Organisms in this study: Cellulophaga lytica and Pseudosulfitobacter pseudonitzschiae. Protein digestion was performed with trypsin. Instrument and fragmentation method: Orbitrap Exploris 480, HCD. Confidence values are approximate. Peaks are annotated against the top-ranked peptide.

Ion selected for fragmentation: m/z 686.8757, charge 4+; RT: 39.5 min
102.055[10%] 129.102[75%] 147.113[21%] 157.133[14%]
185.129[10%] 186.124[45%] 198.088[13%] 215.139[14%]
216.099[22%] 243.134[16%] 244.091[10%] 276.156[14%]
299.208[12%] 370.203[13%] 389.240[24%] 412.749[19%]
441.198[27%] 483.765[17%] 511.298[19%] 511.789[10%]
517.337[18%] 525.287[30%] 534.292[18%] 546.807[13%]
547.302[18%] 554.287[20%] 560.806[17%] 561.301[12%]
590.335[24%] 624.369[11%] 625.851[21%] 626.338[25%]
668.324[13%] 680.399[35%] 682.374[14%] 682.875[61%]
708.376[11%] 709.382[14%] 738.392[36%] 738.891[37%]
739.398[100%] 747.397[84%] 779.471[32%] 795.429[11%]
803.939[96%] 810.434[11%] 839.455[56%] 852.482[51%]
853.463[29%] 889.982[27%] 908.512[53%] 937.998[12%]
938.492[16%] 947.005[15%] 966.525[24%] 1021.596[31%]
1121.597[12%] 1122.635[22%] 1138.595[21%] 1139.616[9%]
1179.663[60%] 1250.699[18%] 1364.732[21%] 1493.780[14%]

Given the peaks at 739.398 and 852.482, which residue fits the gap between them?
Gap of 113.084 observed, consistent with residue mass 113.084 for leucine or isoleucine (L/I).

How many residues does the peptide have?
The peptide is 25 residues long.

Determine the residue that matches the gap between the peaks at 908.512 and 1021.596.
It works out to 113.084, which fits leucine or isoleucine (L/I) (residue mass 113.084).

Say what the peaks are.
102.055 immonium E
129.102 y1-H2O
147.113 y1
157.133 internal AI-CO
185.129 internal AI
186.124 internal GK
198.088 internal NT-H2O
215.139 internal TL
216.099 internal NT
243.134 internal IE
244.091 internal EN
276.156 y2
299.208 b3
370.203 b7²⁺
389.240 y3
441.198 internal PLDD
483.765 b9²⁺
511.298 y8²⁺
517.337 y4
525.287 b10-H2O²⁺
534.292 b10²⁺
560.806 b11-H2O²⁺
561.301 b11-NH3²⁺
590.335 y10²⁺
624.369 b6
625.851 y11²⁺
668.324 internal PLDDIN
680.399 y5
682.374 parent-H2O⁴⁺
682.875 y12²⁺
738.392 y13-H2O²⁺
738.891 b14-H2O²⁺
739.398 b7
747.397 y13²⁺
779.471 y6
795.429 y14-NH3²⁺
803.939 y14²⁺
839.455 y15²⁺
852.482 b8
889.982 y16²⁺
908.512 y7
937.998 y17-H2O²⁺
938.492 y17-NH3²⁺
947.005 y17²⁺
966.525 b9
1021.596 y8
1121.597 b11-NH3
1122.635 y9
1179.663 y10
1250.699 y11
1364.732 y12
1493.780 y13

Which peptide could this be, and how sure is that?
#1 IGKPLDDINTAIENAGTLEVYKLEK, very high, 99%

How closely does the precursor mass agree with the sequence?
The theoretical m/z is 686.8734, which gives an error of +3.4 ppm.

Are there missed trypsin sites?
The number of missed sites is 1: after K22.